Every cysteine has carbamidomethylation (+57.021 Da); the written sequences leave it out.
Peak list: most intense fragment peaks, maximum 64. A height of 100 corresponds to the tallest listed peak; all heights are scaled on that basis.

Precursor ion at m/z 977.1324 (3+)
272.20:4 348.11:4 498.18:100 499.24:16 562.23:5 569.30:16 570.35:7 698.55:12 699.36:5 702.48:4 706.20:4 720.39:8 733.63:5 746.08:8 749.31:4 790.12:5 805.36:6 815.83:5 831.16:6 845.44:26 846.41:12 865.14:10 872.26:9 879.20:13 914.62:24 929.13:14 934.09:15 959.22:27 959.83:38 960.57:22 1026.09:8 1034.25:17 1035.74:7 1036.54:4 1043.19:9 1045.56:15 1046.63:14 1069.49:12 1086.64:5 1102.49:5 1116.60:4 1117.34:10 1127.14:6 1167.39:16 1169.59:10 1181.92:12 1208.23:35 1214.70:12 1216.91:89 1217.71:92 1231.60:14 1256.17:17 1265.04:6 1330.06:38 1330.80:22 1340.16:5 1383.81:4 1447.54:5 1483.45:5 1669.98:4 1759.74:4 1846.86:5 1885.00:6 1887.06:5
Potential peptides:
  VTAASAAQSLHAQM[+15.9949]VDTWTVM[+15.9949]EAPEPR [0.90]
Modifications: oxidation on M14 and oxidation on M21
Chemical formula: C124H197N35O43S2
Monoisotopic mass: 2928.3746 Da
Precursor mass error: +0.3 ppm
Cleavages seen: 9 of 26
Ion assignments:
272.20 4 unknown
348.11 4 unknown
498.18 100 y4
499.24 16 y4 13C
562.23 5 unknown
569.30 16 y5
570.35 7 y5 13C
698.55 12 y6
699.36 5 y6 13C
702.48 4 unknown
706.20 4 unknown
720.39 8 unknown
733.63 5 unknown
746.08 8 unknown
749.31 4 unknown
790.12 5 unknown
805.36 6 unknown
815.83 5 unknown
831.16 6 unknown
845.44 26 y7
846.41 12 y7 13C
865.14 10 unknown
872.26 9 unknown
879.20 13 unknown
914.62 24 unknown
929.13 14 unknown
934.09 15 b18-H2O^2
959.22 27 unknown
959.83 38 unknown
960.57 22 unknown
1026.09 8 unknown
1034.25 17 b20-H2O^2
1035.74 7 unknown
1036.54 4 unknown
1043.19 9 b20^2
1045.56 15 y9
1046.63 14 unknown
1069.49 12 unknown
1086.64 5 unknown
1102.49 5 unknown
1116.60 4 b21^2
1117.34 10 unknown
1127.14 6 unknown
1167.39 16 unknown
1169.59 10 unknown
1181.92 12 unknown
1208.23 35 unknown
1214.70 12 unknown
1216.91 89 b23^2
1217.71 92 unknown
1231.60 14 y10
1256.17 17 b24-H2O^2
1265.04 6 b24^2
1330.06 38 y24^2 or b25^2
1330.80 22 unknown
1340.16 5 unknown
1383.81 4 b14
1447.54 5 y12
1483.45 5 unknown
1669.98 4 unknown
1759.74 4 unknown
1846.86 5 unknown
1885.00 6 b18
1887.06 5 unknown

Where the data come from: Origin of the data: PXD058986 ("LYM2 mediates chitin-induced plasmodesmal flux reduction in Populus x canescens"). The sample originates from Populus tremula x Populus alba. The study asks whether poplar LYM2 paralogs and PcLYM2-2 splice variants are made as proteins and bind chitin. Leaf protein extracts of soil-grown grey poplar were enriched on chitin magnetic beads, and the pull-downs were separated by SDS-PAGE, digested in-gel and analysed by LC-MS/MS; there is no control group. Leaf extract chitin magnetic-bead pull-down, SDS-PAGE, excised gel region in-gel trypsin digest, C18 stage tip; nanoLC on Acclaim PepMap RSLC, Orbitrap Velos Pro, data-dependent top15 CID in ion trap (MaxQuant peak lists). Experimental condition: strain: INRA 717-1B4; material: leaf; extract: chitin bead affinity pull-down, SDS-PAGE gel slice in-gel tryptic digest. The proteins were cleaved with trypsin. The spectra were recorded on LTQ Orbitrap Velos. Fragment m/z values are accurate only to about 0.5.